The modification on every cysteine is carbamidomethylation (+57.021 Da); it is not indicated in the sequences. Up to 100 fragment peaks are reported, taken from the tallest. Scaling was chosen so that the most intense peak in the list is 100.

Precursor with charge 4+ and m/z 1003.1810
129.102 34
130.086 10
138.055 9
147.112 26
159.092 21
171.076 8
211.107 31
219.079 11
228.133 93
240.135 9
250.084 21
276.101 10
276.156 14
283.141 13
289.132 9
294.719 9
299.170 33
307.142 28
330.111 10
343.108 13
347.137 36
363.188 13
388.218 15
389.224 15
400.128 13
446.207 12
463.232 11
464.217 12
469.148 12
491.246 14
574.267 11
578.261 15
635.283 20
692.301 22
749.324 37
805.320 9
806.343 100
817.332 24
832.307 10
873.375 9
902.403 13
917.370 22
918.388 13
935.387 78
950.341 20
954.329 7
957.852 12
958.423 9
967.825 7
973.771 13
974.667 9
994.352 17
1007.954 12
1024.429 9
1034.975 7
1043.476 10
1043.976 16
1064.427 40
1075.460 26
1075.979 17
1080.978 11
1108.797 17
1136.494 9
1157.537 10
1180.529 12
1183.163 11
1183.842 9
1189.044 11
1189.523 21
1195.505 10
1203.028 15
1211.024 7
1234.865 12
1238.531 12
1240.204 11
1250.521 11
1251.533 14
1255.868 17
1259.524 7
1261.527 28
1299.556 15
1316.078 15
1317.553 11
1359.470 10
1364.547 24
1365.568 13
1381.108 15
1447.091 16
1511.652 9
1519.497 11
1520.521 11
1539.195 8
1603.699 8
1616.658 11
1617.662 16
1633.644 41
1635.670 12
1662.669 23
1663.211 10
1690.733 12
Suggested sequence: VQAM[Oxidation]QISSEKEEDDNEKRQDPGDNWEEGGGGGGGMEK
Reliability: 99%
Not ruled out: none in contention
Elemental formula: C160H249N49O68S2
Calculated mass: 4008.6974 Da
Share of listed intensity explained: 51%
Cleavages seen: 19 of 36
From protein: Protein CDV3 homolog (CDV3, Q9UKY7)
Protein positions: 100-136
Order not fixed by the main ion series: V1-Q2, I6-E12, D13-E16, K17-D20, P21-D23, G34-M35
What each peak is: y1-H2O = 129.102, y1-NH3 = 130.086, y1 = 147.112, immonium W = 159.092, b2-NH3 = 211.107, AM[Oxidation] internal = 219.079, b2 = 228.133, M[Oxidation]Q internal = 276.101, y2 = 276.156, b3 = 299.170, QAM[Oxidation] internal = 347.137, b4 = 446.207, y4 = 464.217, b5 = 574.267, y6 = 578.261, y7 = 635.283, y8 = 692.301, y9 = 749.324, y10 = 806.343, y17(2+) = 817.332, y11-H2O = 917.370, y11 = 935.387, y12 = 1064.427, y21(2+) = 1080.978, y22-H2O(2+) = 1136.494, b20-NH3(2+) = 1180.529, b20(2+) = 1189.044, y13 = 1250.521, y24-NH3(2+) = 1251.533, y35(3+) = 1261.527, y25(2+) = 1317.553, y14 = 1364.547, y17 = 1633.644

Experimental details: Material from Homo sapiens was analysed. Experimental condition: clinical group: histologically normal; time: fetal; material: liver; extract: basic reversed-phase peptide fractionation; method: basic reversed-phase fractionation, LTQ Orbitrap Elite; fraction: 01. The protein sample was treated with trypsin for digestion. The spectra were recorded with HCD fragmentation.